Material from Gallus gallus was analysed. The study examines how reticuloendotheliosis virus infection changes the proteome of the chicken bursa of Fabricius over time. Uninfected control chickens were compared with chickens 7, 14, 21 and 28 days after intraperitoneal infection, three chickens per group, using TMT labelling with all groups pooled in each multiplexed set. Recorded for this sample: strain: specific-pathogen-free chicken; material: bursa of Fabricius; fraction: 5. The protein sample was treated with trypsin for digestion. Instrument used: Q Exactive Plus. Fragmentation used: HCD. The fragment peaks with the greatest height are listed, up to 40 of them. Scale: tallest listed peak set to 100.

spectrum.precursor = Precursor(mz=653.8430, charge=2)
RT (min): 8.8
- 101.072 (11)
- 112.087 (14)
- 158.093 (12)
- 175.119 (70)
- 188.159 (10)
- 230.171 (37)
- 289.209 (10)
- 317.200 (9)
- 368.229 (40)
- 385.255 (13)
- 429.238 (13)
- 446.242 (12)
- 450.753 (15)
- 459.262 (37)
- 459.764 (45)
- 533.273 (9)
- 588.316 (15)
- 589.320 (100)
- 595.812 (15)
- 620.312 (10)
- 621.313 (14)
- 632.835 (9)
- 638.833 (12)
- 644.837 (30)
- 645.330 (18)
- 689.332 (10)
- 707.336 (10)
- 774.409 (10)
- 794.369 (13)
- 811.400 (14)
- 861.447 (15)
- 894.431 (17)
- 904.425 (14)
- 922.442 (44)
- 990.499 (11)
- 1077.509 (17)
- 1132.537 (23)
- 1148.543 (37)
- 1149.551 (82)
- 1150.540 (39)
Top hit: [TMT6plex]-SESSSSQPLR
How sure: near certain, 99%
PTMs: a TMT 6/10/11-plex tag on the N-terminus
Elemental formula: C50[13C]4H92N15[15N]O21
Monoisotopic mass: 1305.6727 Da
Matched intensity: 47%
Bonds covered: 8 of 9
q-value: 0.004
Precursor neutral mass: 1305.671 Da
Cleavage: one end was not made by the enzyme
Residues the ladder does not order: P8-L9
Annotation: imm Q (101.072), imm R-NH3 (112.087), y1-NH3+ (158.093), y1+ (175.119), tag ion (230.171), a1+ (289.209), b1+ (317.200), y3-NH3+ (368.229), y3+ (385.255), b2+ (446.242), b3+ (533.273), b4+ (620.312), precursor-H2O++ (644.837), precursor-NH3++ (645.330), b5-H2O+ (689.332), b5+ (707.336), y7+ (774.409), b6+ (794.369), y8+ (861.447), a7+ (894.431), b7-H2O+ (904.425), b7+ (922.442), y9+ (990.499)